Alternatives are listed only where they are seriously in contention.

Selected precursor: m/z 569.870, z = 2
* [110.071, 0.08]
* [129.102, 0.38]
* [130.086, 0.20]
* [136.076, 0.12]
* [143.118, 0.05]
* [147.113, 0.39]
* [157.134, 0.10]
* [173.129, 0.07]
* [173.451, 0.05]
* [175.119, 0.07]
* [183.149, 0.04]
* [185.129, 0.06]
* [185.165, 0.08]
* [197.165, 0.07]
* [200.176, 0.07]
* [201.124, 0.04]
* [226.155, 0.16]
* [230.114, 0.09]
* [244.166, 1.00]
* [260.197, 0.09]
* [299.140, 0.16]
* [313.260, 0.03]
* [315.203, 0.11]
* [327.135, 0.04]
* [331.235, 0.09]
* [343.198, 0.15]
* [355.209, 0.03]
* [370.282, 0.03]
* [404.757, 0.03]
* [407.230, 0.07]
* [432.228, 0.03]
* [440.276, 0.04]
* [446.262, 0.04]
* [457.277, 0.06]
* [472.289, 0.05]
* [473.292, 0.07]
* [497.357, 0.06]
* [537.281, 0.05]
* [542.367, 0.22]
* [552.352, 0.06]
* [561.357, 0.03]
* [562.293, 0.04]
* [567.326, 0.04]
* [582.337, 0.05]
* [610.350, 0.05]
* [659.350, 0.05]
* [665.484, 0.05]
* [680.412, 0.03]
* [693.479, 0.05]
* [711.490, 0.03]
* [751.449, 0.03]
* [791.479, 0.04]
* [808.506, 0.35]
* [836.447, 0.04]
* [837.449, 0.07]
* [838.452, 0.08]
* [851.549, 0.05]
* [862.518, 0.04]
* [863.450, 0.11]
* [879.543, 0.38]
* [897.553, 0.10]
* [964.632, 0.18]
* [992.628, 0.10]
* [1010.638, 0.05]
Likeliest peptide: KIVRPVN(+0.98)AIK, high, 99%
Mods: deamidation on N7 | Formula: C52H95N15O13 | Theoretical neutral mass: 1137.7234 Da | Share of listed intensity explained: 41% | Protein match: Pyruvate synthase (nifJ, D5RD18) | Protein positions: 649-658
Ion assignments:
* [110.071, 0.08] <?>
* [129.102, 0.38] <y1-H2O>
* [130.086, 0.20] <y1-NH3>
* [136.076, 0.12] <?>
* [143.118, 0.05] <?>
* [147.113, 0.39] <y1>
* [157.134, 0.10] <?>
* [173.129, 0.07] <?>
* [173.451, 0.05] <?>
* [175.119, 0.07] <?>
* [183.149, 0.04] <?>
* [185.129, 0.06] <?>
* [185.165, 0.08] <?>
* [197.165, 0.07] <?>
* [200.176, 0.07] <?>
* [201.124, 0.04] <?>
* [226.155, 0.16] <?>
* [230.114, 0.09] <?>
* [244.166, 1.00] <?>
* [260.197, 0.09] <y2>
* [299.140, 0.16] <?>
* [313.260, 0.03] <a3>
* [315.203, 0.11] <?>
* [327.135, 0.04] <?>
* [331.235, 0.09] <y3>
* [343.198, 0.15] <?>
* [355.209, 0.03] <?>
* [370.282, 0.03] <?>
* [404.757, 0.03] <b7 2+>
* [407.230, 0.07] <?>
* [432.228, 0.03] <?>
* [440.276, 0.04] <b8 2+>
* [446.262, 0.04] <y4>
* [457.277, 0.06] <?>
* [472.289, 0.05] <?>
* [473.292, 0.07] <?>
* [497.357, 0.06] <b4>
* [537.281, 0.05] <?>
* [542.367, 0.22] <?>
* [552.352, 0.06] <?>
* [561.357, 0.03] <precursor-NH3 2+>
* [562.293, 0.04] <?>
* [567.326, 0.04] <?>
* [582.337, 0.05] <?>
* [610.350, 0.05] <?>
* [659.350, 0.05] <?>
* [665.484, 0.05] <a6>
* [680.412, 0.03] <?>
* [693.479, 0.05] <b6>
* [711.490, 0.03] <?>
* [751.449, 0.03] <?>
* [791.479, 0.04] <b7-NH3>
* [808.506, 0.35] <b7>
* [836.447, 0.04] <?>
* [837.449, 0.07] <?>
* [838.452, 0.08] <?>
* [851.549, 0.05] <a8>
* [862.518, 0.04] <b8-NH3>
* [863.450, 0.11] <?>
* [879.543, 0.38] <b8>
* [897.553, 0.10] <y8>
* [964.632, 0.18] <a9>
* [992.628, 0.10] <b9>
* [1010.638, 0.05] <y9>

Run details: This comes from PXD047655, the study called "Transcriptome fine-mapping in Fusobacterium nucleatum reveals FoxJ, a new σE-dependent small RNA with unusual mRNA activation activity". The sample was prepared from Fusobacterium nucleatum subsp. nucleatum ATCC 23726. Recorded for this sample: strain: ATCC 23726; material: cells; genome: NZ_CP028109.1. Proteins were proteolysed with trypsin. Mass spectrometer: Orbitrap Fusion. Fragmentation method: HCD.